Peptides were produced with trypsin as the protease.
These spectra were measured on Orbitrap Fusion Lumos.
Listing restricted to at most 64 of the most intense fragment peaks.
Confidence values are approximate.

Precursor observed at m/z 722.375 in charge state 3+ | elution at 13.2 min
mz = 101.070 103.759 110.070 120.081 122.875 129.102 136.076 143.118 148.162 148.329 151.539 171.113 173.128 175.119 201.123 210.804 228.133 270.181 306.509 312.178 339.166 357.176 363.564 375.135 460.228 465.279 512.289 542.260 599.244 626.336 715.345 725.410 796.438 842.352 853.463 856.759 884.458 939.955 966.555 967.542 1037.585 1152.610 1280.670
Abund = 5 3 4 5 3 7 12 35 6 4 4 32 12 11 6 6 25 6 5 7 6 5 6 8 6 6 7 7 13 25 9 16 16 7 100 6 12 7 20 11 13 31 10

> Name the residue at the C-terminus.
R (arginine).

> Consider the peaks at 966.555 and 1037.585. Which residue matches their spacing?
It works out to 71.030, which fits alanine (A) (residue mass 71.037).

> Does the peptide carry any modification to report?
No, none.

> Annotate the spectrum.
101.070 immonium Q, 110.070 immonium H, 143.118 a2, 171.113 b2, 173.128 internal SL-CO, 175.119 y1, 201.123 internal SL, 228.133 internal VQ, 270.181 b3, 312.178 y2, 339.166 internal ENL-H2O, 357.176 internal ENL, 375.135 internal MEN, 512.289 y4, 626.336 y5, 725.410 y6, 796.438 y7, 853.463 y8, 939.955 y17-NH3(2+), 966.555 y9, 1037.585 y10, 1152.610 y11, 1280.670 y12

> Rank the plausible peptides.
AVVQMENLQDAIGAVNSLHR 99%